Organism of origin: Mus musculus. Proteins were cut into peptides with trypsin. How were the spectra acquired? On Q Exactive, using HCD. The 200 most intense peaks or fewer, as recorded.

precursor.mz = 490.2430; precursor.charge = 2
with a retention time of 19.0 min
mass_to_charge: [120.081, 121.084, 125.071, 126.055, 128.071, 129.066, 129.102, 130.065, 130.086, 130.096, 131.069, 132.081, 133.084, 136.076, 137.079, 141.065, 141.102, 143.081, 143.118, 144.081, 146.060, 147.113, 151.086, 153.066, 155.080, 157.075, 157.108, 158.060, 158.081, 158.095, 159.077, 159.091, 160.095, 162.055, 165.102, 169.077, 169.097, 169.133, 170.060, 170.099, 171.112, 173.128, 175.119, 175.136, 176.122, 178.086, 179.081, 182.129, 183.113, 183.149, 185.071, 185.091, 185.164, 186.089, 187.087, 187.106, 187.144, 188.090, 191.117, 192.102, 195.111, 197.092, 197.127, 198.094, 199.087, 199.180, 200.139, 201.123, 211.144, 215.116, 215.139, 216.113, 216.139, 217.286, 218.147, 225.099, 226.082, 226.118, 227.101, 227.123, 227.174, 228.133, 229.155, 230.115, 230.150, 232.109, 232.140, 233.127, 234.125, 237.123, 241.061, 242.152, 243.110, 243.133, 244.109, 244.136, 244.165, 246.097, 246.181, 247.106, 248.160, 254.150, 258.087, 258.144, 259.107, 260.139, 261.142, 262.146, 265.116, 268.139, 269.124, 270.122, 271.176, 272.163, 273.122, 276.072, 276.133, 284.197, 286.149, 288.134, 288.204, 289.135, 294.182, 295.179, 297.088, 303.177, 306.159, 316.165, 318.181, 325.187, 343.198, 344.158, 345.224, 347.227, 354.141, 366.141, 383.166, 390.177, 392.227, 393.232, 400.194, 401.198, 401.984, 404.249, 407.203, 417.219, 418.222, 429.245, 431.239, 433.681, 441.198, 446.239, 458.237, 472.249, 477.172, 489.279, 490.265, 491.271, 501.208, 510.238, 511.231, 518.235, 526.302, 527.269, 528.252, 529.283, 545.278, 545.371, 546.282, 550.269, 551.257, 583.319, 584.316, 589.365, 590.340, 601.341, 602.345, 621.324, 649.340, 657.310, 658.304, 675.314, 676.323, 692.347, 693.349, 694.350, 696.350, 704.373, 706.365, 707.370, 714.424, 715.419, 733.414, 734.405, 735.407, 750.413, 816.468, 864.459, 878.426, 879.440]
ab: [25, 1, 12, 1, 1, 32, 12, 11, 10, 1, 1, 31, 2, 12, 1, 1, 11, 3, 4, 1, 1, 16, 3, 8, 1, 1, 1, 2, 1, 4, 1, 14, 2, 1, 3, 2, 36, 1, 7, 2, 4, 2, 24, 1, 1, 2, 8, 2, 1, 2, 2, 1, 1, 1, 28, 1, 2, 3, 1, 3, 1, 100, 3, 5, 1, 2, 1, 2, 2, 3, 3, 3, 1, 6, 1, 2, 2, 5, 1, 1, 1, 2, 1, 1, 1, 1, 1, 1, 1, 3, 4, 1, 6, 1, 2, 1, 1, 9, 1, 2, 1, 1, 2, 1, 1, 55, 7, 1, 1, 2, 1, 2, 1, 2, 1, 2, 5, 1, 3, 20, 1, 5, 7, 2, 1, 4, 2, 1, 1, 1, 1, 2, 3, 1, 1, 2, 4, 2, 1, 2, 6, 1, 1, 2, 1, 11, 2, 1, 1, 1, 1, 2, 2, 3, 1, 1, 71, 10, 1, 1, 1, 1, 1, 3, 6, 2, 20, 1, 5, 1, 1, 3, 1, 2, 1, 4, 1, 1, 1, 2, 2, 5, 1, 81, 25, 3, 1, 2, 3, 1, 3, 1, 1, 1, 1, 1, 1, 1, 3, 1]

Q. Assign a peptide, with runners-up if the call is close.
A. TWFQNQR (prob. 99%)

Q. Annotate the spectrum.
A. 692.347 -> y5+, 260.139 -> a2+, 693.349 -> y5+ M+1, 120.081 -> immonium F, 175.119 -> y1+, 288.134 -> b2+, 545.278 -> y4+, 159.091 -> immonium W, 417.219 -> y3+, 261.142 -> a2+ M+1, 400.194 -> y3-NH3+, 528.252 -> y4-NH3+, 289.135 -> b2+ M+1, 675.314 -> y5-NH3+, 546.282 -> y4+ M+1, 158.095 -> y1-NH3+, 303.177 -> y2+, 286.149 -> y2-NH3+, 694.350 -> y5+ M+2, 878.426 -> y6+, 527.269 -> y4-H2O+, 390.177 -> internal FQN, 418.222 -> y3+ M+1, 270.122 -> b2-H2O+, 160.095 -> immonium W M+1, 676.323 -> y5-NH3+ M+1, 407.203 -> a3+, 157.108 -> y1-H2O+, 518.235 -> internal FQNQ, 121.084 -> immonium F M+1, 262.146 -> a2+ M+2, 401.198 -> y3-NH3+ M+1, 176.122 -> y1+ M+1

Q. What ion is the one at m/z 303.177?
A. The peak at m/z 303.177 is the ion y2+, which here means the last 2 residues (QR), charge 1+.